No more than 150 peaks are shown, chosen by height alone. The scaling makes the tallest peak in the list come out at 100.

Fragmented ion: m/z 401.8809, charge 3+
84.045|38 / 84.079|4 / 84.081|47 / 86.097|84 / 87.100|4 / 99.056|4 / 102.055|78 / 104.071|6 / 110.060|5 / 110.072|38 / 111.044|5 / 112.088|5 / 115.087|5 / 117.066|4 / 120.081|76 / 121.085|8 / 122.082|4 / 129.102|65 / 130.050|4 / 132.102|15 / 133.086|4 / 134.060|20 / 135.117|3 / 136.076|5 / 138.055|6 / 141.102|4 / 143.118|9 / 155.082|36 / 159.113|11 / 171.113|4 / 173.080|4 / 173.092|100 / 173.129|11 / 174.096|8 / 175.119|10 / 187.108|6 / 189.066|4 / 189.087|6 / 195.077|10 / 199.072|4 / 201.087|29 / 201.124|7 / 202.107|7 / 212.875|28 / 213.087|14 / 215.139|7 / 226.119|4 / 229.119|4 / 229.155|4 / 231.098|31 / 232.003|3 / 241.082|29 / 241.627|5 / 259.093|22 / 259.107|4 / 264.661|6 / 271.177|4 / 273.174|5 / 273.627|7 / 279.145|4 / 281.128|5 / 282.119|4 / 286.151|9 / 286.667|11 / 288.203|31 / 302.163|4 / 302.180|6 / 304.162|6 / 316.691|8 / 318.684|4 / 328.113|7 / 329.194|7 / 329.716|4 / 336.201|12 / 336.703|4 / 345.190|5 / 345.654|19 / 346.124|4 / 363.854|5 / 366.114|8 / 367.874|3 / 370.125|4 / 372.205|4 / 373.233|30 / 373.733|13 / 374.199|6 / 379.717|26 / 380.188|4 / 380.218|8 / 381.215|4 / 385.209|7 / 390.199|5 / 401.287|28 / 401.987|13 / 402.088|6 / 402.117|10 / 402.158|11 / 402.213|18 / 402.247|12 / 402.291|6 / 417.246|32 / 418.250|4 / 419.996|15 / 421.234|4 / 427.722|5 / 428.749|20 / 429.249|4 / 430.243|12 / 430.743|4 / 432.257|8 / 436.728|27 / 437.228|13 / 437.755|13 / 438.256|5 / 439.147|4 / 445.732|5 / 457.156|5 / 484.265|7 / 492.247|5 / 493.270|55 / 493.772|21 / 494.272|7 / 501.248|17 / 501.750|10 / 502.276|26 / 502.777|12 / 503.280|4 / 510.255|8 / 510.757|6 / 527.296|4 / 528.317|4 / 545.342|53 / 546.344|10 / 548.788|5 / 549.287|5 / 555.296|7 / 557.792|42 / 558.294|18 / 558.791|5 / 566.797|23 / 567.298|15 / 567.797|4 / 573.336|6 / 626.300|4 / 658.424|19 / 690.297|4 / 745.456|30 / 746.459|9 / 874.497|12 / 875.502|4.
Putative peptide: AEEESLKERL - 0.99
Chemical formula: C50H86N14O20
Mass error: +5.5 ppm
Intensity explained: 48%
Bonds covered: 9 of 9
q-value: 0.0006
From protein: Protein regulator of cytokinesis 1 (PRC1, O43663)
Measured neutral mass: 1202.621 Da
Stretches of unproven order: none
Labelled peaks:
  84.045 Imm-E-H2O
  84.081 Imm-K-NH3
  86.097 Imm-L/I
  87.100 Imm-L/I+i
  102.055 Imm-E
  112.088 Imm-R-NH3
  132.102 y1
  173.092 a2
  174.096 a2+i
  201.087 b2
  264.661 y4-NH3(2+)
  271.177 y2-NH3
  273.174 y4(2+)
  288.203 y2
  328.113 EES-H2O internal
  329.716 y5(2+)
  346.124 EES internal
  373.233 y6(2+)
  373.733 y6(2+)+i
  417.246 y3
  418.250 y3+i
  428.749 y7-H2O(2+)
  429.249 y7-H2O(2+)+i
  437.755 y7(2+)
  438.256 y7(2+)+i
  493.270 y8-H2O(2+)
  493.772 y8-H2O(2+)+i
  494.272 y8-H2O(2+)+2i
  502.276 y8(2+)
  502.777 y8(2+)+i
  503.280 y8(2+)+2i
  528.317 y4-NH3
  545.342 y4
  546.344 y4+i
  557.792 y9-H2O(2+)
  558.294 y9-H2O(2+)+i
  558.791 y9-H2O(2+)+2i
  566.797 y9(2+)
  567.298 y9(2+)+i
  567.797 y9(2+)+2i
  658.424 y5
  745.456 y6
  746.459 y6+i
  874.497 y7
  875.502 y7+i

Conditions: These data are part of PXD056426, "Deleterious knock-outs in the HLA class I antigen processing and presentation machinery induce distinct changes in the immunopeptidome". Organism(s): Homo sapiens. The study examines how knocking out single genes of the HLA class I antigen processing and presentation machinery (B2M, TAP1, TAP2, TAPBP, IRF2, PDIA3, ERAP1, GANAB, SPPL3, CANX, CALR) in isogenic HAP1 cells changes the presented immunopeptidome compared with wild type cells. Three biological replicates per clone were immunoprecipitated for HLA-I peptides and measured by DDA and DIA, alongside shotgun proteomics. Experimental condition: strain: HAP1; material: cultured cells; extract: HLA class I immunopeptides (W6/32 immunoprecipitation). Proteolytic digestion was not part of the sample preparation. Data were collected with HCD fragmentation on Q Exactive HF.